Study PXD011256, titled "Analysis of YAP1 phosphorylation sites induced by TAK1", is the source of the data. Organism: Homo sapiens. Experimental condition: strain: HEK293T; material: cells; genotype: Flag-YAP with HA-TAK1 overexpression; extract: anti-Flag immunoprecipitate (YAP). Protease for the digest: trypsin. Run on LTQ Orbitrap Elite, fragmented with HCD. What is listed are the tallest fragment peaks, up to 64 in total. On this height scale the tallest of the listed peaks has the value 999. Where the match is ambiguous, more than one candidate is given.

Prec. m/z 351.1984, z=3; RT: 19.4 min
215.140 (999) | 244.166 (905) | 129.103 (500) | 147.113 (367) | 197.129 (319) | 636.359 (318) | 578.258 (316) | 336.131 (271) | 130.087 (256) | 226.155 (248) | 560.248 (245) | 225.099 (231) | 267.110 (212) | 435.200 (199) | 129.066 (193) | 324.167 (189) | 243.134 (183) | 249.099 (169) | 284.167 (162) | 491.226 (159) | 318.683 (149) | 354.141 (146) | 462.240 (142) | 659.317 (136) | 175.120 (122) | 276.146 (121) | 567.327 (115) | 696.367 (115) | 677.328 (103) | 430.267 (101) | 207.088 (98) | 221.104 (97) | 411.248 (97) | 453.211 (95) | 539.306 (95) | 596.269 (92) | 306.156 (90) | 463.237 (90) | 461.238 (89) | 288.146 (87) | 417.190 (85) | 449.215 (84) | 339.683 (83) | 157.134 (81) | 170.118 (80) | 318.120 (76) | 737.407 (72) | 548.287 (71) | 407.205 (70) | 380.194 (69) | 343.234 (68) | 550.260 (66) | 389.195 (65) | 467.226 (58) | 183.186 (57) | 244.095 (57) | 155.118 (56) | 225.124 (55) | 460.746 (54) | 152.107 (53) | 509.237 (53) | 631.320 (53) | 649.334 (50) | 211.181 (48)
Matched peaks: 129.103 = y1-H2O | 130.087 = y1-NH3 | 147.113 = y1 | 215.140 = a2 | 225.124 = b2-H2O | 226.155 = y2-H2O | 243.134 = b2 | 244.166 = y2 | 284.167 = y5++ | 306.156 = internal HSV-H2O | 324.167 = internal HSV | 336.131 = internal EHS-H2O | 339.683 = y6-H2O++ | 343.234 = y3 | 354.141 = internal EHS | 380.194 = internal IEH | 430.267 = y4 | 453.211 = internal EHSV | 460.746 = y8-H2O++ | 461.238 = y8-NH3++ | 467.226 = internal IEHS | 509.237 = internal EIEH | 567.327 = y5 | 696.367 = y6
Putative IDs:
  LEIEHSVPK - 99%
Calculated monoisotopic mass: 1050.5710 Da | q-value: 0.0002 | Taxon: Homo sapiens | Neutral mass: 1050.573 Da